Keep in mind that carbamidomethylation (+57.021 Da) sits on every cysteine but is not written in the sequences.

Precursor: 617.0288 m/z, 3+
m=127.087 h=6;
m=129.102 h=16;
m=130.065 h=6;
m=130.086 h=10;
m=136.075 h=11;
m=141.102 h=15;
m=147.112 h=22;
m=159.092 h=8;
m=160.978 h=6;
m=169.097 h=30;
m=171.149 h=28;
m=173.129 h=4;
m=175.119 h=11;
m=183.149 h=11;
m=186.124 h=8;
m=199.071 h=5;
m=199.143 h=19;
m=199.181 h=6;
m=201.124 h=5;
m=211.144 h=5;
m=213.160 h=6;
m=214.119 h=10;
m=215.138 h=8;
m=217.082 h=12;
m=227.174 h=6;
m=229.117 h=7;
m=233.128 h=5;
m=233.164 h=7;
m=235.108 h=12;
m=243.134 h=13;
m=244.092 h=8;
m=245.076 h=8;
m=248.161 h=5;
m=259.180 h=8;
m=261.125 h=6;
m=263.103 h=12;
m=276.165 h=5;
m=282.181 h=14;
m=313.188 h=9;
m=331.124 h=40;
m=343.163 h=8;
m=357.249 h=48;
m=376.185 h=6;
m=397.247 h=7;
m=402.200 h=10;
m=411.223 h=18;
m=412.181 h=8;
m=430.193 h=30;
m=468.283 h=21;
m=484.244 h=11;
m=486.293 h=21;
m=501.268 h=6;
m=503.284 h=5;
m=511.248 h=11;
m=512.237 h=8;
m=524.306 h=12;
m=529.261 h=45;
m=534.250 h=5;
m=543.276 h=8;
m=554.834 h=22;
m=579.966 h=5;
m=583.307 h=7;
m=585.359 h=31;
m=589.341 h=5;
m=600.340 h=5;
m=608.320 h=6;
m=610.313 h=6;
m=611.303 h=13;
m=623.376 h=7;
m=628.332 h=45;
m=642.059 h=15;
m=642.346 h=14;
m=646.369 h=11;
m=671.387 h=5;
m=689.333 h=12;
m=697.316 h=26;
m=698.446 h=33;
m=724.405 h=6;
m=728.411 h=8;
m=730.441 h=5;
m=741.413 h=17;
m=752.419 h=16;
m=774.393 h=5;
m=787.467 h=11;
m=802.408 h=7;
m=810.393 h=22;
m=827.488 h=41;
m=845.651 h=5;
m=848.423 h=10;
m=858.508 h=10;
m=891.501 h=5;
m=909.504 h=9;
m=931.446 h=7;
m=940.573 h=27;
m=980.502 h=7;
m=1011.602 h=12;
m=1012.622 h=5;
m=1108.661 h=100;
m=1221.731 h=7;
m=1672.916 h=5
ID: VVSENVIPALELVEPIK (99%)
Modifications: none
Calculated monoisotopic mass: 1848.0608 Da
Precursor mass error: +2.0 ppm
Matched intensity: 67%
Bond coverage: 12 of 16
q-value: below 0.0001
Observed mass: 1848.065 Da
Order not shown by the fragments: S3-N5, P15-I16
Peaks accounted for: 129.10 y1-H2O, 130.09 y1-NH3, 141.10 PA-CO internal, 147.11 y1, 169.10 PA internal, 171.15 a2, 183.15 IP-CO internal, 186.12 NV-CO internal, 199.07 SE-H2O internal, 199.14 b2, 201.12 VE-CO internal, 211.14 IP internal, 213.16 VI internal, 214.12 NV internal, 215.14 LE-CO internal, 217.08 SE internal, 229.12 VE internal, 243.13 LE internal, 244.09 EN internal, 282.18 IPA internal, 331.12 SEN internal, 343.16 ENV internal, 357.25 y3, 411.22 PALE internal, 430.19 VSEN internal, 468.28 y4-H2O, 486.29 y4, 501.27 a5, 511.25 b5-H2O, 512.24 b5-NH3, 524.31 PALEL internal, 529.26 b5, 554.83 y10++, 585.36 y5, 610.31 b6-H2O, 611.30 b6-NH3, 623.38 PALELV internal, 628.33 b6, 698.45 y6, 741.41 b7, 827.49 y7, 891.50 b9-H2O, 909.50 b9, 940.57 y8, 1011.60 y9, 1108.66 y10, 1221.73 y11

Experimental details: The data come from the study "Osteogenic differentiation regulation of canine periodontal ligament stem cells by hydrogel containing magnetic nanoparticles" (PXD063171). Species sampled: Canis lupus lupus. The sample: material: periodontal ligament stem cells. Protease used: trypsin. These spectra were measured on Q Exactive.